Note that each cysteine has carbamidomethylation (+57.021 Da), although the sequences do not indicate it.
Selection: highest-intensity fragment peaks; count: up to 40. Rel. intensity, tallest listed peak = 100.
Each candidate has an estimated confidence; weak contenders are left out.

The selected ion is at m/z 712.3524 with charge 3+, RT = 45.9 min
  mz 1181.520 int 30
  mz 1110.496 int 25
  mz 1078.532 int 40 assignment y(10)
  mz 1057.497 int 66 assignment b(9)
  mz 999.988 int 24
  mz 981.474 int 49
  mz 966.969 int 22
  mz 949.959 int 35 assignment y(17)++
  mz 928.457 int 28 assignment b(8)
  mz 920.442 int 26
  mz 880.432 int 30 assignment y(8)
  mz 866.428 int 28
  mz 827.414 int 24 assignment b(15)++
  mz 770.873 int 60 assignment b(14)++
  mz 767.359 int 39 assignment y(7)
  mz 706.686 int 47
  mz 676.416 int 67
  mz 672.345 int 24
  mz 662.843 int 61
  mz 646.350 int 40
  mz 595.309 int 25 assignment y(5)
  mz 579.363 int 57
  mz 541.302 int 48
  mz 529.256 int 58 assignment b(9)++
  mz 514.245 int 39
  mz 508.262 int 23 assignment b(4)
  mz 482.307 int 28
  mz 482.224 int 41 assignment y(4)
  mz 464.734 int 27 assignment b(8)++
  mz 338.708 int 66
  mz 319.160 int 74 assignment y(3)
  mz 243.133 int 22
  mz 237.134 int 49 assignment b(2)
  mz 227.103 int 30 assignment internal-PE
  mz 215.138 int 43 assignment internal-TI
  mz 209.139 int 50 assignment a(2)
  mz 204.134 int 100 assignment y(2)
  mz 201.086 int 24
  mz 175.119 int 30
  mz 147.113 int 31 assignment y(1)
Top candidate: HVDRPPPEEPTIGDIYN[+0.9840]GK
Assignment confidence: firm
Next best: -
Modifications: deamidation on N17
Neutral mass: 2134.035 Da

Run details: The sample was taken from Homo sapiens. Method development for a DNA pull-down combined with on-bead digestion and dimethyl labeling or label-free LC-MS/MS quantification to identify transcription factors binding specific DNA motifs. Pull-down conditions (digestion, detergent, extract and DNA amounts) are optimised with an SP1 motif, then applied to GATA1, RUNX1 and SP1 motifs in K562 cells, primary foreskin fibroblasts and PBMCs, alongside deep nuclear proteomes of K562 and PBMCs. The sample: strain: K562; treatment: none (nuclear proteome); extract: nuclear extract, FASP digest; method: label-free, SAX fractionation; fraction: SAX pH 3. Enzyme: trypsin. Method used for fragmentation: HCD.